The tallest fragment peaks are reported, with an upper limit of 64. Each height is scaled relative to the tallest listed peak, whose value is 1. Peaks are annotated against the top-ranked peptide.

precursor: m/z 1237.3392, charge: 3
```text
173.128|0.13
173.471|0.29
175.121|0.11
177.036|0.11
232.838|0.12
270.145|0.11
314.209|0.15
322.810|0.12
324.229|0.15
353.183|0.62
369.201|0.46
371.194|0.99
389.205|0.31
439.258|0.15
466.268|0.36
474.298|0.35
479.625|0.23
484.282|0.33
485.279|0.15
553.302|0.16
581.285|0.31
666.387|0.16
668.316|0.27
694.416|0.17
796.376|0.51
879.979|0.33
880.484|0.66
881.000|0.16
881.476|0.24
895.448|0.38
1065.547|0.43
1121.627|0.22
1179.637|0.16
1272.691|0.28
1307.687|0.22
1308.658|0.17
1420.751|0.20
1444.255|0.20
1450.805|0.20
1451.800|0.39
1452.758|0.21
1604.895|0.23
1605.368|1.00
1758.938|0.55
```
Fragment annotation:
* 175.121 = y1
* 369.201 = y3
* 581.285 = y5
* 668.316 = y6
* 796.376 = y7
* 895.448 = y8
* 1065.547 = y10
* 1307.687 = y12
* 1420.751 = y13
* 1758.938 = y16
* 879.979 = y16++
* 1604.895 = y29++
* 389.205 = b4
* 270.145 = b3-H2O
* 371.194 = b4-H2O
* 484.282 = b5-H2O
* 694.416 = b7-H2O
* 173.128 = a2
* 324.229 = internal IPL
* 553.302 = internal PLLND
* 666.387 = internal PLLNDI
* 880.484 = y16++ isotope
Best hit: LSSTIPLLNDIVDLQITDPQLLELGLVQSPDGHR
How sure: 90%
Runners-up: none close
Error: +0.5 ppm
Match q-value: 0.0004
Taxon: Sus scrofa
Measured neutral mass: 3708.996 Da
Order not fixed by the main ion series: L1-T4, P6-D18, P19-L21, E23-L24, G25-L26, P30-D31, G32-H33

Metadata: Organism: Sus scrofa. Experimental condition: material: vocal fold; treatment: decellularized. The proteins underwent trypsin digestion. The peptides were measured on Orbitrap Fusion.